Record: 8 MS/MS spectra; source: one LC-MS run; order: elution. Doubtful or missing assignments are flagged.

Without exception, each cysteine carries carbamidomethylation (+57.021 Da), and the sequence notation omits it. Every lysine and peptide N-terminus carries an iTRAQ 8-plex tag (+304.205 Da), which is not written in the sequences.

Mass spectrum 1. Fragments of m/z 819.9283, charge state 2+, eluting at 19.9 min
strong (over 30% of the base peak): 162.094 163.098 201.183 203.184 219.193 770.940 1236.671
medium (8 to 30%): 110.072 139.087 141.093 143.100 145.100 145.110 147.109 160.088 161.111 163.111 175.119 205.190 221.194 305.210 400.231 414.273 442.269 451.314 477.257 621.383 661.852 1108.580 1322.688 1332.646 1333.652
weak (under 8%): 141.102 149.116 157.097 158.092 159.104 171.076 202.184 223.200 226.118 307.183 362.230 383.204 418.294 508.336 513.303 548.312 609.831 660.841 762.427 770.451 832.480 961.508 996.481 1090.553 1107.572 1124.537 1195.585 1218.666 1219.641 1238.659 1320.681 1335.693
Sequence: HAQAQYAYPGAR isolated at M+2
Probability: 75%
Fragment matches:
- 175.119: y1 +R
- 400.231: y4 +PGA
- 996.481: y9
- 1124.537: y10 +Q
- 1195.585: y11 +A
- 442.269: b1 +H
- 513.303: b2 +A
- 158.092: y1-17
- 383.204: y4-17
- 414.273: a1
- 110.072: immonium H
- 305.210: whole tag

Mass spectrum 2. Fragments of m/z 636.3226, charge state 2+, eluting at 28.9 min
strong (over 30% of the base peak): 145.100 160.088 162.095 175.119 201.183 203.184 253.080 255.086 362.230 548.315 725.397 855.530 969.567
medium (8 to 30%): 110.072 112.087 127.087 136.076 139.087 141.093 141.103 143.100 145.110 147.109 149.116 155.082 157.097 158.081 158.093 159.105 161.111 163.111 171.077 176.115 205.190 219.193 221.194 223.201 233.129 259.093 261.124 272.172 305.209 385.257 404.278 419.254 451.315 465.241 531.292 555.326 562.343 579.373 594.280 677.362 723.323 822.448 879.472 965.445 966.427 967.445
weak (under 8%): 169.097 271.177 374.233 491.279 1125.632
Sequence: CEEPYLR isolated at M+1
Probability: 30%
Fragment matches:
- 175.119: y1 +R
- 548.315: y4 +PYL
- 677.362: y5 +E
- 465.241: b1 +C
- 594.280: b2 +E
- 723.323: b3 +E
- 158.093: y1-17
- 271.177: y2-17
- 531.292: y4-17
- 965.445: b5-18
- 112.087: immonium R-17
- 136.076: immonium Y
- 305.209: whole tag

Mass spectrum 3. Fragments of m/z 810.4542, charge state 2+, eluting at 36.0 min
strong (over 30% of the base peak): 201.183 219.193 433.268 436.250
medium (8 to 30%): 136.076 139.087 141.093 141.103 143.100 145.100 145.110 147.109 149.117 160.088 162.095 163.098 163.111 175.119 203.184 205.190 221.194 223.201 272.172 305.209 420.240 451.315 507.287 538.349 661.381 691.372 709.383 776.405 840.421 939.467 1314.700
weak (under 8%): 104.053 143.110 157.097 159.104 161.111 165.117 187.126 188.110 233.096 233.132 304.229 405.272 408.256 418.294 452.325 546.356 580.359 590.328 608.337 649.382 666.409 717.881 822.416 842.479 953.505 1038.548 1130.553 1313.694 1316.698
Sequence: MATTMIQSK isolated at M+1
Probability: 99%
Intensity explained: 23%
Backbone bonds with an ion: 8 of 8
From protein: Inter-alpha-trypsin inhibitor heavy chain H2 (ITIH2, P19823)
Protein positions: 85-93
Fragment matches:
- 451.315: y1 +K
- 538.349: y2 +S
- 666.409: y3 +Q
- 436.250: b1 +M
- 507.287: b2 +A
- 608.337: b3 +T
- 709.383: b4 +T
- 840.421: b5 +M
- 953.505: b6 +I
- 649.382: y3-17
- 590.328: b3-18
- 691.372: b4-18
- 822.416: b5-18
- 408.256: a1
- 104.053: immonium M
- 305.209: whole tag

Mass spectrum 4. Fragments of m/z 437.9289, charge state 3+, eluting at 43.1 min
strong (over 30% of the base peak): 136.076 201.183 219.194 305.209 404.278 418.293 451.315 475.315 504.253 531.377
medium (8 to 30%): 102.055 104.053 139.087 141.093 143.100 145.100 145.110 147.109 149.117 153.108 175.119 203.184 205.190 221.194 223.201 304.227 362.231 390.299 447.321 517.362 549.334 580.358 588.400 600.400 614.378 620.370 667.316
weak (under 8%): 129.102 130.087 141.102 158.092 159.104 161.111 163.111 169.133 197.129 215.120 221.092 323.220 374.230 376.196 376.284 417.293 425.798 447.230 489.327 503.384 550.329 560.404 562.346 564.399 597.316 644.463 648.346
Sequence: LLIYGASNR isolated at M+1
Probability: 99%
Intensity explained: 30%
Backbone bonds with an ion: 7 of 8
Fragment matches:
- 175.119: y1 +R
- 376.196: y3 +SN
- 447.230: y4 +A
- 504.253: y5 +G
- 667.316: y6 +Y
- 418.293: b1 +L
- 531.377: b2 +L
- 644.463: b3 +I
- 158.092: y1-17
- 390.299: a1
- 503.384: a2
- 136.076: immonium Y

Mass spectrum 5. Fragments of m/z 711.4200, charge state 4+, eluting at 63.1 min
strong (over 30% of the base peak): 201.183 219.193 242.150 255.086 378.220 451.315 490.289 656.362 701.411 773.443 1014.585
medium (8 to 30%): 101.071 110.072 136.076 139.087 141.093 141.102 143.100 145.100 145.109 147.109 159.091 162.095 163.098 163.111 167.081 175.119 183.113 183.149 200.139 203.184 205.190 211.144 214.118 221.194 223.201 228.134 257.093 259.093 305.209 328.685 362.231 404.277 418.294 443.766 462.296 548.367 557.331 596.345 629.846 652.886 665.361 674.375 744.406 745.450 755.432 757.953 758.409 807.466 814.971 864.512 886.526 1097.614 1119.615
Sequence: GQPSVLQVVNLPIVERPVCK isolated at M+2
Probability: 99%
Intensity explained: 44%
Backbone bonds with an ion: 14 of 19
From protein: Prothrombin (F2, P00734)
Protein positions: 518-537
Fragment matches:
- 451.315: y1 +K
- 807.466: y4 +PVC
- 596.345: y7^2 +VER
- 652.886: y8^2 +I
- 701.411: y9^2 +P
- 757.953: y10^2 +L
- 814.971: y11^2 +N
- 864.512: y12^2 +V
- 362.231: b1 +G
- 490.289: b2 +Q
- 674.375: b4 +PS
- 773.443: b5 +V
- 886.526: b6 +L
- 1014.585: b7 +Q
- 656.362: b4-18
- 755.432: b5-18
- 462.296: a2
- 745.450: a5
- 101.071: immonium Q
- 305.209: whole tag

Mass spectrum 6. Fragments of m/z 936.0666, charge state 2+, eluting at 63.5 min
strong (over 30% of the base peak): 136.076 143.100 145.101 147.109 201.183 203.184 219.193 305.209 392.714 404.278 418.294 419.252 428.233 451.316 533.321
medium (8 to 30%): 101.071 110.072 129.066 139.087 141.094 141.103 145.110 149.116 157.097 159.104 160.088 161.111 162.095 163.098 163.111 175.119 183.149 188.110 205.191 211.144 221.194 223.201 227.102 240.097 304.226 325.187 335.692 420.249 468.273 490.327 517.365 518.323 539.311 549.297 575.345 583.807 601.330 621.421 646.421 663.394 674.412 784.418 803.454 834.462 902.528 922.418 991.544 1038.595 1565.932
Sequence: NVGVEVFSLGIK isolated at M+1
Probability: 99%
Intensity explained: 21%
Backbone bonds with an ion: 8 of 11
From protein: Collagen alpha-1(XII) chain (COL12A1, Q99715)
Protein positions: 266-277
Fragment matches:
- 451.316: y1 +K
- 621.421: y3 +GI
- 419.252: b1 +N
- 518.323: b2 +V
- 575.345: b3 +G
- 674.412: b4 +V
- 803.454: b5 +E
- 902.528: b6 +V
- 490.327: a2
- 646.421: a4

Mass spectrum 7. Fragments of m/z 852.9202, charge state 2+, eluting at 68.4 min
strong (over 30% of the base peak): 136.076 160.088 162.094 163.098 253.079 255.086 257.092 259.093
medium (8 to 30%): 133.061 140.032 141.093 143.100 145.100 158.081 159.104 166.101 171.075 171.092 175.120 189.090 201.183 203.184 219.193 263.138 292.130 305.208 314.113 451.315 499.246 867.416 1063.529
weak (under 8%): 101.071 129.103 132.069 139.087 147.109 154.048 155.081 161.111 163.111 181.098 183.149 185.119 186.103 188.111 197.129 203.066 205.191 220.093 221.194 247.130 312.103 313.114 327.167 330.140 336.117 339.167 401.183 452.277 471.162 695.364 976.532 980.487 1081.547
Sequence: FQDGDLTLYQSN
Probability: 80%
Fragment matches:
- 133.061: y1 +N
- 220.093: y2 +S
- 452.277: b1 +F
- 695.364: b3 +QD
- 867.416: b5 +GD
- 980.487: b6 +L
- 1081.547: b7 +T
- 203.066: y2-17
- 330.140: y3-18
- 1063.529: b7-18
- 101.071: immonium Q
- 136.076: immonium Y

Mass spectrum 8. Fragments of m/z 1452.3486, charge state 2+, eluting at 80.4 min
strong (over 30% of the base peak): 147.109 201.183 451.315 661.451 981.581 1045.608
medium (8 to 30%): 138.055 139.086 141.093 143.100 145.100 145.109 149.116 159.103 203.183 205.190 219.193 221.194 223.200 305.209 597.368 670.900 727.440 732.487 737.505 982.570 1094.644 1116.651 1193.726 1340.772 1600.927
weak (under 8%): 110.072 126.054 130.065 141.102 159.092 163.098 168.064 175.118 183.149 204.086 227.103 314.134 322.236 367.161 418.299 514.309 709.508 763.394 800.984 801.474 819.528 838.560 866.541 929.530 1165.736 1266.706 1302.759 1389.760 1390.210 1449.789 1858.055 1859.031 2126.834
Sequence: KEDLVFIFWAPESAPLK isolated at M+1
Probability: 99%
Intensity explained: 47%
Backbone bonds with an ion: 14 of 16
Fragment matches:
- 451.315: y1 +K
- 661.451: y3 +PL
- 732.487: y4 +A
- 819.528: y5 +S
- 1045.608: y7 +PE
- 1116.651: y8 +A
- 1449.789: y10 +FW
- 737.505: b1 +K
- 866.541: b2 +E
- 981.581: b3 +D
- 1094.644: b4 +L
- 1193.726: b5 +V
- 1340.772: b6 +F
- 1600.927: b8 +IF
- 800.984: b8^2
- 1858.055: b10 +WA
- 929.530: b10^2
- 709.508: a1
- 838.560: a2
- 1165.736: a5
- 227.103: internal PE
- 314.134: internal PES
- 159.092: immonium W
- 305.209: whole tag

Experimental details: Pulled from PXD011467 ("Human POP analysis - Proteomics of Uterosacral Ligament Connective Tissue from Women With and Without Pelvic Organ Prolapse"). The sample is from Homo sapiens. Sample details: material: uterosacral ligament connective tissue. The protein sample was treated with trypsin for digestion. Instrument: Q Exactive.